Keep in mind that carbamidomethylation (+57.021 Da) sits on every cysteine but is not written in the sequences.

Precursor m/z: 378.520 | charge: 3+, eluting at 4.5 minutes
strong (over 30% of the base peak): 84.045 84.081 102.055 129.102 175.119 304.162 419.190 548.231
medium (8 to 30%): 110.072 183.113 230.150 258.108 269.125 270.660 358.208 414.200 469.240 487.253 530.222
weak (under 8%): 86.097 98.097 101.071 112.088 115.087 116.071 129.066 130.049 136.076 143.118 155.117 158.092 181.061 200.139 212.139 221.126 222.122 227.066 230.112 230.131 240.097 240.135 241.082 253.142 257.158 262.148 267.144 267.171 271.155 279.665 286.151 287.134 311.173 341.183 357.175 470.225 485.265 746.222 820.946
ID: TKQEVEDER (near certain, 98%)
Molecular formula: C45H76N14O20
Theoretical neutral mass: 1132.5360 Da
Bond coverage: 7 of 8
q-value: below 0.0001
Protein match: Pyruvate dehydrogenase E1 component subunit alpha (pdhA, Q1D8Y8)
Order not fixed by the main ion series: T1-K2
Assigned peaks: 84.045 -> Imm-E-H2O; 84.081 -> Imm-K-NH3; 101.071 -> Imm-Q; 102.055 -> Imm-E; 112.088 -> Imm-R-NH3; 158.092 -> y1-NH3; 175.119 -> y1; 212.139 -> b2-H2O; 230.112 -> QE-CO internal; 230.150 -> b2; 240.097 -> QE-H2O internal; 258.108 -> QE internal; 286.151 -> y2-H2O; 287.134 -> y2-NH3; 304.162 -> y2; 341.183 -> b3-NH3; 357.175 -> QEV internal; 358.208 -> b3; 419.190 -> y3; 469.240 -> b4-H2O; 470.225 -> b4-NH3; 487.253 -> b4; 530.222 -> y4-H2O; 548.231 -> y4

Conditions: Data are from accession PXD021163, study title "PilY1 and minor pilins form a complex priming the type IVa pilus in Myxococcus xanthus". The sample analysed here came from Myxococcus xanthus DK 1622. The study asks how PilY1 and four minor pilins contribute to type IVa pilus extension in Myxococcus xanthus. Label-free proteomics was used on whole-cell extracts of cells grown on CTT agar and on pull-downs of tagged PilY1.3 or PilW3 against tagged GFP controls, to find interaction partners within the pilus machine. Recorded for this sample: strain: DK1622 derivative. Protein cleavage by trypsin. Spectra were acquired on Q Exactive.